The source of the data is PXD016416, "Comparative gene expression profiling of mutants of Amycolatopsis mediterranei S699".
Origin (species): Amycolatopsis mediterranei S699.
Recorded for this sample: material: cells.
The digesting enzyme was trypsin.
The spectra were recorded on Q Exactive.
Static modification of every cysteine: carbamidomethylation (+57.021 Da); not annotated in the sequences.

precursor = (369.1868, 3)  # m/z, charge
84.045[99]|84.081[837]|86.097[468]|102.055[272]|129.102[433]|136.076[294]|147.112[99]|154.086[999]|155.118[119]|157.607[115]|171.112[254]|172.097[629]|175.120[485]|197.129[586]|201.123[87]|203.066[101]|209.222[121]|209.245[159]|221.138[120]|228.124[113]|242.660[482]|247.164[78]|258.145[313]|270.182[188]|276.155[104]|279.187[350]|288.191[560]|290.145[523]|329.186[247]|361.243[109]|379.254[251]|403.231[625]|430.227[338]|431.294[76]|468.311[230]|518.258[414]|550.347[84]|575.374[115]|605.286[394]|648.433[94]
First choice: KETAASDIDR [very strong]
Mods: none
Theoretical neutral mass: 1104.5411 Da
Mass error: -2.3 ppm
Matched intensity: 40%
Ion assignments: immonium K-NH3 at 84.081 | y(3) at 403.231 | y(2) at 290.145 | y(1) at 175.120 | immonium L/I at 86.097 | y(4) at 518.258 | y(5) at 605.286 | b(4) at 430.227 | b(2) at 258.145 | immonium E at 102.055 | immonium E-H2O at 84.045